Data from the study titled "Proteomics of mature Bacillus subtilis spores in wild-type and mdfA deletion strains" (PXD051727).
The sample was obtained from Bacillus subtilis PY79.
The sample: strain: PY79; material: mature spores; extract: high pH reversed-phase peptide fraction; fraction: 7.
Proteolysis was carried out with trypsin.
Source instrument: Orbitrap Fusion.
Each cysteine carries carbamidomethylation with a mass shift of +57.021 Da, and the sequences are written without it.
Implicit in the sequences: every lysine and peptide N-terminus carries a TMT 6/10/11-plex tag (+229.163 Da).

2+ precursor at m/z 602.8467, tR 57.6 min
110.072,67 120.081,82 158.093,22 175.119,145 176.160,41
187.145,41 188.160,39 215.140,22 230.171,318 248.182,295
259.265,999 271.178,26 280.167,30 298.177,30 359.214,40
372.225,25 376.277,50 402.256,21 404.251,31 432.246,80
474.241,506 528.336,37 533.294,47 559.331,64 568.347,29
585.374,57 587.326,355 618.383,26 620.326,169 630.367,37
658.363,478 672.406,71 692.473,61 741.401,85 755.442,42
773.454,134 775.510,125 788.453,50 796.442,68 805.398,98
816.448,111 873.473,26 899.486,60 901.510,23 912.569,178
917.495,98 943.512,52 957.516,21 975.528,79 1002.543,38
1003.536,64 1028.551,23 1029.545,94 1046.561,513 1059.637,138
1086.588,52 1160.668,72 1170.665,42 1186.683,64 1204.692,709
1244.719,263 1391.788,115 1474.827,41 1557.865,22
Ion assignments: 158.093 is y1-NH3+, 175.119 is y1+, 230.171 is intact tag, 271.178 is y2-NH3+, 372.225 is y3-NH3+, 404.251 is a1+, 432.246 is b1+, 533.294 is b2+, 568.347 is y5-NH3+, 585.374 is y5+, 620.326 is b3+, 672.406 is y6+, 755.442 is y7-H2O+, 773.454 is y7+, 788.453 is a5+, 816.448 is b5+, 899.486 is b6-H2O+, 917.495 is b6+, 1204.692 is parent+
Call: W[Oxidation]TSPVTIR
P(correct): 40%
Also possible: none
Neutral mass: 1203.679 Da